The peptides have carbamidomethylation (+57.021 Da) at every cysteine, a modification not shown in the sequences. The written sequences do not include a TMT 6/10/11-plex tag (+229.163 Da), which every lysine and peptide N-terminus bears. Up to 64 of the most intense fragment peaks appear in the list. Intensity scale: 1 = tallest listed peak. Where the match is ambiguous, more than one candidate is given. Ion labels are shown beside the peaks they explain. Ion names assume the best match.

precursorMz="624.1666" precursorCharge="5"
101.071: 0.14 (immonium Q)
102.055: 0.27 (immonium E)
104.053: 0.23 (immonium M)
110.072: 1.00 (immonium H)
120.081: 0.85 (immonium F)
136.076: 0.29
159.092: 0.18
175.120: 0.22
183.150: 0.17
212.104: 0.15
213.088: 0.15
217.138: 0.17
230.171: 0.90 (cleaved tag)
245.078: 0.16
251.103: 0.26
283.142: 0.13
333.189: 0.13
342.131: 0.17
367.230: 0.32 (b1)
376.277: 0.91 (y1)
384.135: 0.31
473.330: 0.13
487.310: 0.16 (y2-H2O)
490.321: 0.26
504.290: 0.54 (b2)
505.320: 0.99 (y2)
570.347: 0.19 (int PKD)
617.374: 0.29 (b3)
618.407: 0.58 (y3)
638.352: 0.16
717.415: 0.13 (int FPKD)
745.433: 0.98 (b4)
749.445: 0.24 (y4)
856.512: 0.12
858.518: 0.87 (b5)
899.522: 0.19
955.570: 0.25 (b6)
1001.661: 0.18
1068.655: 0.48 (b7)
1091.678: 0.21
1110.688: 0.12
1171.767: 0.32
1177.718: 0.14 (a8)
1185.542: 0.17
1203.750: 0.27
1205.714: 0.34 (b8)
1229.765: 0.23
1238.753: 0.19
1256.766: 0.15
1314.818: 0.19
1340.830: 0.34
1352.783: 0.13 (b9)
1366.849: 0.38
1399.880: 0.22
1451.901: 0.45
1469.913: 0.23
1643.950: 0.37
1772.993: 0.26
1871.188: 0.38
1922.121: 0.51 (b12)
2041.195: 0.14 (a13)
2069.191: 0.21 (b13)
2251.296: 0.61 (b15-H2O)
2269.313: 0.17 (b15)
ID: HHLQIPIHFPKDFLSVMLEK (prob. 0.99)
PTMs: only the fixed ones | Molecular formula: C139[13C]12H237N32[15N]3O33S | Monoisotopic mass: 3115.7977 Da | Intensity explained: 61% | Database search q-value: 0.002 | Source protein: Glutathione S-transferase kappa 1 (GSTK1, Q9Y2Q3)

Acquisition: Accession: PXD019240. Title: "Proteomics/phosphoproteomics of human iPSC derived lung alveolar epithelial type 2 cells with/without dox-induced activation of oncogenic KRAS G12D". The specimen is from Homo sapiens. Human iPSC-derived alveolar epithelial type 2 cells (iAEC2s) engineered with a doxycycline-inducible oncogenic KRAS G12D cassette were used to model the earliest events of lung adenocarcinoma initiation. Dox-exposed and vehicle-exposed cells were compared by TMT-labelled deep proteomics and phosphoproteomics; all eight samples were pooled in one TMT set, so every run holds both conditions. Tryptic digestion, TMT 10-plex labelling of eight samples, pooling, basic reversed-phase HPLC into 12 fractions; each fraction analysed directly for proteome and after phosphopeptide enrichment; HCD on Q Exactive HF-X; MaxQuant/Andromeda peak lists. Proteins were proteolysed with trypsin. The mass spectrometer was Q Exactive HF-X. Peaks come from MaxQuant's processed lists, in which most multiply charged fragments are given as 1+.